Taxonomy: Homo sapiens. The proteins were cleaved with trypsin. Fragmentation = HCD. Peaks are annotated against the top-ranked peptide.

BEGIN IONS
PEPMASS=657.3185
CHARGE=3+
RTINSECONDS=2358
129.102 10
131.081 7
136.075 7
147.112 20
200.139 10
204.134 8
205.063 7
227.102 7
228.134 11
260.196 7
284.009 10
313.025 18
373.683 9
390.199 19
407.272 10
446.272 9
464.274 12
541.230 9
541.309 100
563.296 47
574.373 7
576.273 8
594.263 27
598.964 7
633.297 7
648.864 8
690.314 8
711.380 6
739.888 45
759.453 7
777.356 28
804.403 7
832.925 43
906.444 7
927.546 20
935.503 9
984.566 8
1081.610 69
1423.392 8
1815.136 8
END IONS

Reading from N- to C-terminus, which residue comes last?
Lysine, i.e. K.

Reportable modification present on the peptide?
Yes, specifically oxidation on M3.

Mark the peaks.
* 147.112 = y1+ +K
* 260.196 = y2+ +L
* 446.272 = y3+ +W
* 574.373 = y4+ +K
* 759.453 = y6+ +NA
* 927.546 = y8+ +PA
* 464.274 = y8++
* 984.566 = y9+ +G
* 1081.610 = y10+ +P
* 541.309 = y10++
* 711.380 = y14++
* 739.888 = y15++ +G
* 804.403 = y16++ +E
* 832.925 = y17++ +G
* 906.444 = y18++ +M[Oxidation]
* 129.102 = y1-H2O+
* 131.081 = a2+
* 200.139 = AK internal
* 205.063 = M[Oxidation]G internal
* 227.102 = PE internal

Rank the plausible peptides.
* SAM[Oxidation]GEGGGPEPGPANAKWLK (confidence 99%)

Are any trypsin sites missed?
1: after K17.

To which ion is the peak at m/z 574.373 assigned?
The peak at m/z 574.373 comes from y4+, that is, the last 4 residues (KWLK), charge 1+.

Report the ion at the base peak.
m/z 541.309 is identified as y10++, representing the last 10 residues (PGPANAKWLK), charge 2+.